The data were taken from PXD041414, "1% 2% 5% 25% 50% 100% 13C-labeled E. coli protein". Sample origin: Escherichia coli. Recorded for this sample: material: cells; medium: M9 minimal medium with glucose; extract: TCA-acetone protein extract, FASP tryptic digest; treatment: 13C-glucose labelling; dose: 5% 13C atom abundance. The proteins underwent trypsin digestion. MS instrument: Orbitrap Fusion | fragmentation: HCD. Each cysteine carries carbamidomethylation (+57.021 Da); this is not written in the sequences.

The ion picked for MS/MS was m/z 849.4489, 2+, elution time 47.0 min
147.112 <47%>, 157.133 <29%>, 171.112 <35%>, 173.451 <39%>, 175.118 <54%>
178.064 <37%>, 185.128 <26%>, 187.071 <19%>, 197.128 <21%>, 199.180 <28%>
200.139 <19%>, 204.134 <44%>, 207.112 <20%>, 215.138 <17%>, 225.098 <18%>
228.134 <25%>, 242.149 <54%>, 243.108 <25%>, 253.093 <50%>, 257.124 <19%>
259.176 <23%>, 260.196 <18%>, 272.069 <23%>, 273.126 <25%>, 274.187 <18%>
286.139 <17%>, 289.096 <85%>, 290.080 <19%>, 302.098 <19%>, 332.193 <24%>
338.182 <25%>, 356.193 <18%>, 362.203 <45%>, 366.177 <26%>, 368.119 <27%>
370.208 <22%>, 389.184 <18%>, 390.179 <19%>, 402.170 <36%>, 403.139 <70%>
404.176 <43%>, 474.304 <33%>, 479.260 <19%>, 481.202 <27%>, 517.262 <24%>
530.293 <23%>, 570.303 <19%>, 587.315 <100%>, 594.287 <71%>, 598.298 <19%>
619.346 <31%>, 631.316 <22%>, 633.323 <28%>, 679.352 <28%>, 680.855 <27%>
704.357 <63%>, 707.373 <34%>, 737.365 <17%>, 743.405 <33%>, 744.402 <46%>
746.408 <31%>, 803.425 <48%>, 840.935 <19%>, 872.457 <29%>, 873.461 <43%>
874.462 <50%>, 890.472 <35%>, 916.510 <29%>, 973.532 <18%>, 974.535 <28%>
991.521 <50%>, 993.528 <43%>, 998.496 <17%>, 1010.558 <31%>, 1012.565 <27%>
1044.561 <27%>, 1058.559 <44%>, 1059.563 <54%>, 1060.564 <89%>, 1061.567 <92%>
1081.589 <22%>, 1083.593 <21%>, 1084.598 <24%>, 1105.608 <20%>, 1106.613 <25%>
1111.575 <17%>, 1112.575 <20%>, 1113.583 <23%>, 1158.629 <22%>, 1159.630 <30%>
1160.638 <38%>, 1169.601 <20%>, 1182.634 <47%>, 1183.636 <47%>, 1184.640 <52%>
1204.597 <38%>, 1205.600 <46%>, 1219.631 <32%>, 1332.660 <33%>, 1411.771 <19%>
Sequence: ILDHDITFGVGPAGTGK (prob. 99%)
Monoisotopic mass: 1696.8784 Da
Precursor error: +2.8 ppm
Share of listed intensity explained: 23%
Bonds covered: 11 of 16
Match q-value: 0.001
Protein match: PhoH-like protein (ybeZ, P0A9K5)
Location: 132-148
Measured neutral mass: 1696.883 Da
Peak labels: {"147.112": "y1", "199.180": "a2", "204.134": "y2", "362.203": "y4", "366.177": "internal-LDH", "368.119": "internal-DHD", "479.260": "b4", "481.202": "internal-LDHD", "530.293": "y6", "587.315": "y7", "594.287": "b5", "633.323": "b12++", "707.373": "b6", "743.405": "y9", "840.935": "parent-NH3++", "872.457": "y10-H2O", "890.472": "y10", "991.521": "y11", "1111.575": "b10", "1112.575": "b10 iso1", "1113.583": "b10 iso2", "1219.631": "y13"}